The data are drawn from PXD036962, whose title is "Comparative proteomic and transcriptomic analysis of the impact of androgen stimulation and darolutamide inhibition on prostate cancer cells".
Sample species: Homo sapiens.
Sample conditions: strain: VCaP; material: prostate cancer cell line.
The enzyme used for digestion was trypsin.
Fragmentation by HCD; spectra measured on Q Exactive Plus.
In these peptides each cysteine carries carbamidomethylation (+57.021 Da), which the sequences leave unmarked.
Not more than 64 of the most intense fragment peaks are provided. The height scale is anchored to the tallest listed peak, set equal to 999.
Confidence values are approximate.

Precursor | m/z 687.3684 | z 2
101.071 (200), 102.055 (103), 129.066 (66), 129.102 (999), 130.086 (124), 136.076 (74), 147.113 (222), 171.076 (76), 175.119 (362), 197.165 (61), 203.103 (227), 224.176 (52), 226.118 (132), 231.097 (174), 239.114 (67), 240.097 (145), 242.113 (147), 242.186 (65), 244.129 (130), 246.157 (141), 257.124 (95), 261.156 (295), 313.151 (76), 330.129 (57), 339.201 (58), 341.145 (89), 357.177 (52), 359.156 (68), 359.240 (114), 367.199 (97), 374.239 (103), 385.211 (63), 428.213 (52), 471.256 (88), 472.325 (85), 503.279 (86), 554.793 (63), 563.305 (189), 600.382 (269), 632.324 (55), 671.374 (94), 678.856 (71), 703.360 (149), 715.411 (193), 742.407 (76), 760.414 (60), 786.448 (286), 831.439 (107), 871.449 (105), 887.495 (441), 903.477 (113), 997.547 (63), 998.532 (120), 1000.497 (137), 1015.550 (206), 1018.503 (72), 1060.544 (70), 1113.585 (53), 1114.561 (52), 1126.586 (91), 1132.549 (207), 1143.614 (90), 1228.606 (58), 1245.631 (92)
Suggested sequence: KLNDSIAEELNK
ID confidence: 99%
Modifications: none | Calculated monoisotopic mass: 1372.7198 Da | Precursor mass error: +1.8 ppm | Bond coverage: 10 of 11 | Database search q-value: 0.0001 | Measured neutral mass: 1372.722 Da | Order taken from the database: S5-I6
Assignments:
147.113 y1
261.156 y2
374.239 y3
503.279 y4
632.324 y5
703.360 y6
903.477 y8
1018.503 y9
1132.549 y10
1245.631 y11
242.186 b2
471.256 b4
671.374 b6
742.407 b7
871.449 b8
1000.497 b9
1113.585 b10
129.102 y1-H2O
130.086 y1-NH3
244.129 y2-NH3
1228.606 y11-NH3
224.176 b2-H2O
339.201 b3-NH3
678.856 precursor-NH3 2+
330.129 int. AEE
357.177 int. ELN
102.055 Imm-E
Further peaks fit a co-eluting peptide: TEQQTADQLLAR (2+, m/z 687.35): y1 175.119, b2 231.097, y2 246.157, b3 359.156, y3 359.240, y4 472.325, y5 600.382, y6 715.411, y7 786.448, y8 887.495, y9 1015.550, y10 1143.614